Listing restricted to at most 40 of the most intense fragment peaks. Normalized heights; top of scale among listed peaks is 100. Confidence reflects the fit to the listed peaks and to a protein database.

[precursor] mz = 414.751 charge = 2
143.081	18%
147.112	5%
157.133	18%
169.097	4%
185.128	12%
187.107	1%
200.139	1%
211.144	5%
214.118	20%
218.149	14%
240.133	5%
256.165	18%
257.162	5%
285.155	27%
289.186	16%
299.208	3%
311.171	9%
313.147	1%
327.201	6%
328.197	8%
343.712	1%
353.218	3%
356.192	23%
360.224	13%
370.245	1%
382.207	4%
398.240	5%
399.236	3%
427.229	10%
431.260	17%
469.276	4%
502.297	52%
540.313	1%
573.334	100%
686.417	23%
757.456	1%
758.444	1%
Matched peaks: 573.334 y7, 502.297 y6, 285.155 int. AAAA, 686.417 y8, 214.118 int. AAA, 256.165 b3, 157.133 int. AI-CO, 143.081 b2, 431.260 y5, 289.186 y3, 218.149 y2, 360.224 y4, 185.128 int. AI, 327.201 b4, 147.112 y1, 398.240 b5, 469.276 b6, 299.208 a4, 540.313 b7, 757.456 y9, 200.139 y2-H2O, 370.245 a5, 343.712 y8²⁺
Rank 1: AAIAAAAAAK 99%
Molecular formula: C36H65N11O11 | Calculated monoisotopic mass: 827.4865 Da | Bond coverage: 9 of 9

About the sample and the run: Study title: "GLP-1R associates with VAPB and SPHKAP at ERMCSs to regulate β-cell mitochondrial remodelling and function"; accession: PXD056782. The sample analysed here came from Rattus norvegicus. Digested with trypsin. Recorded with HCD fragmentation (instrument: Q Exactive).